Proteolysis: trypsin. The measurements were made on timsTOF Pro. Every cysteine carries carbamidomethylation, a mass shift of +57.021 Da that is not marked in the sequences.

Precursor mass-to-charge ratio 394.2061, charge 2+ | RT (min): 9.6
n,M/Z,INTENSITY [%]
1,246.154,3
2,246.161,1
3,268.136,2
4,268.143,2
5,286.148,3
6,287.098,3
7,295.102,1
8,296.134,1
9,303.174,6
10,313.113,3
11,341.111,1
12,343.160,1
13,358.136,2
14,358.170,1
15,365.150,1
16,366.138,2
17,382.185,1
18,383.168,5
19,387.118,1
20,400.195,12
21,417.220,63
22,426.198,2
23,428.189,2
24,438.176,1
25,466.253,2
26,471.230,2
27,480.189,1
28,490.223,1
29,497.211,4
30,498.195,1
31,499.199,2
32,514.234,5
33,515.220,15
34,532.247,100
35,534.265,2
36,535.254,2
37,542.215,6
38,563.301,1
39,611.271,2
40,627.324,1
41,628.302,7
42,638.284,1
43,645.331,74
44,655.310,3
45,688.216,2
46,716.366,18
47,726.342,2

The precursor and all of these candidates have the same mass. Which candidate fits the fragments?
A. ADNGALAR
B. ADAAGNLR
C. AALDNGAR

AALDNGAR, option C. b and y ions that find a matching peak: 3 for A, 1 for B and 6 for C.

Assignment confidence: 0.99
Explained peaks: 532.247 = y5 | 645.331 = y6 | 417.220 = y4 | 716.366 = y7 | 515.220 = y5-NH3 | 400.195 = y4-NH3 | 628.302 = y6-NH3 | 303.174 = y3 | 514.234 = y5-H2O | 287.098 = internal-DNG | 286.148 = y3-NH3 | 246.154 = y2 | 358.136 = internal-DNGA | 627.324 = y6-H2O | 343.160 = internal-LDN